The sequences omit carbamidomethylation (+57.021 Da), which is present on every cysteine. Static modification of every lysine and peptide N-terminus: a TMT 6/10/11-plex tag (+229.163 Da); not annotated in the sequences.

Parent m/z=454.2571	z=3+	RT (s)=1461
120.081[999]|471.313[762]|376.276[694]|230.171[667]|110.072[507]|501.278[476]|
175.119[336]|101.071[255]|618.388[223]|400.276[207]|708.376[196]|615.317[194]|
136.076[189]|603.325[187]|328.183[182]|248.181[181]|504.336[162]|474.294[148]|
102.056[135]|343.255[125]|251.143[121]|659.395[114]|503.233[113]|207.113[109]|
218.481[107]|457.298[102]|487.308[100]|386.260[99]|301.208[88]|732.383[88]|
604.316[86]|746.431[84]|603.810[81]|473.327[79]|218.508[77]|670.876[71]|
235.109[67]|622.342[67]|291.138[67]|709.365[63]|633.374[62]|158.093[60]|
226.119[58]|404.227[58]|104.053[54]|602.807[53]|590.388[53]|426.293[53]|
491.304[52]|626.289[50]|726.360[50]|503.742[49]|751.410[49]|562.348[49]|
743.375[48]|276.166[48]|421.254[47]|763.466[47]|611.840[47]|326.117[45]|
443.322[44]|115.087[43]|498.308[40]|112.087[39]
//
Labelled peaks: 175.119: y1, 276.166: y2, 404.227: y3, 501.278: y4, 251.143: y4++, 615.317: y5, 743.375: y6, 301.208: b1, 400.276: b2, 471.313: b3, 618.388: b4, 746.431: b5, 158.093: y1-NH3, 726.360: y6-NH3, 443.322: a3, 590.388: a4, 101.071: imm Q, 112.087: imm R-NH3, 120.081: imm F, 230.171: tag ion
Rank 1: AVAFQNPQTR, probability 99%
Modified residues: only the fixed ones
Chemical formula: C57[13C]4H98N17[15N]O17
Monoisotopic mass: 1359.7462 Da
Matched intensity: 49%
Bond coverage: 9 of 9
Protein: Cytochrome b-c1 complex subunit 2, mitochondrial (Uqcrc2, P32551)
Protein positions: 162-171
Species: Rattus norvegicus
Order not shown by the fragments: none

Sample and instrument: The sample derives from Rattus norvegicus. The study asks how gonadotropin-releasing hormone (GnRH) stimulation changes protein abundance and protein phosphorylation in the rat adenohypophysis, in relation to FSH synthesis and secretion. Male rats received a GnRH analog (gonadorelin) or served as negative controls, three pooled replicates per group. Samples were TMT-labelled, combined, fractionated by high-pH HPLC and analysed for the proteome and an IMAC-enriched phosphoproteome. Experimental condition: material: adenohypophysis; multiplexed conditions: negative control and GnRH (gonadorelin) treated. Proteins were proteolysed with trypsin. Fragment spectra were generated by HCD and measured on Q Exactive HF.